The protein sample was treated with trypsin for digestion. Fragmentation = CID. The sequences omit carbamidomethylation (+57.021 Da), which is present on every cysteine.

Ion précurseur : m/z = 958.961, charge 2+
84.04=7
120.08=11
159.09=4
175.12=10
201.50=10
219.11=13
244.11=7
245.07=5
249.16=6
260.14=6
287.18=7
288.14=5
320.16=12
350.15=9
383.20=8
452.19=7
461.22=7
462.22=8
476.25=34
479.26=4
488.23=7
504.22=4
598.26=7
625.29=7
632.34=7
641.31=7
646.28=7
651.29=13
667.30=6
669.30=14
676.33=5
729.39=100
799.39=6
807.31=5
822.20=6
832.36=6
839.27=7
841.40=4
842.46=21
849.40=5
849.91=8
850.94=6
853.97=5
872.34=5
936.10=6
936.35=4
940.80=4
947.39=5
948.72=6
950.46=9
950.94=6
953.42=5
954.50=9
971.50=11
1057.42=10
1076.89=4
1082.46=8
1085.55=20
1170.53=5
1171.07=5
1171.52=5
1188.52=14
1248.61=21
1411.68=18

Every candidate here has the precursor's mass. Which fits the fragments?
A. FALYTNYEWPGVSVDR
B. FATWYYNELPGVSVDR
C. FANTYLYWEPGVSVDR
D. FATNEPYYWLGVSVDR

Which one? B, FATWYYNELPGVSVDR.

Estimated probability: 99%
Fragment matches: 729.39 is y7, 476.25 is y4, 842.46 is y8, 1248.61 is y11, 1085.55 is y10, 1411.68 is y12, 669.30 is b5, 1188.52 is b9, 651.29 is b5-18, 219.11 is b2, 320.16 is b3, 971.50 is y9, 120.08 is imm. F, 1057.42 is b8-18, 175.12 is y1, 950.46 is precursor-17(2+), 954.50 is y9-17, 350.15 is internal-WY, 849.91 is y14(2+), 641.31 is a5, 632.34 is y6, 488.23 is b4-18, 799.39 is y13(2+), 832.36 is b6, 1171.52 is b9-17, 1170.53 is b9-18, 841.40 is y14-17(2+)